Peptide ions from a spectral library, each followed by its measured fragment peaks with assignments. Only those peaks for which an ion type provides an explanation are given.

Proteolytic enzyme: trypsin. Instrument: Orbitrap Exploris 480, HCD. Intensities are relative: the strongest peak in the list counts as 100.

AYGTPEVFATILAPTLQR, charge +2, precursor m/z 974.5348
120.081[9] (immonium F)
136.076[12] (immonium Y)
207.112[26] (a2)
227.102[26] (internal PE)
235.108[28] (b2)
292.129[19] (b3)
326.171[30] (internal PEV)
393.177[20] (b4)
473.241[10] (internal PEVF)
544.277[9] (internal PEVFA)
614.362[68] (y5)
685.399[67] (y6)
700.332[14] (b7-H2O)
718.340[11] (b7)
778.448[9] (y14++)
798.483[73] (y7)
865.407[8] (b8)
911.567[33] (y8)
1012.611[59] (y9)
1083.652[60] (y10)
1230.719[99] (y11)
1555.881[100] (y14)
Match confidence: 99%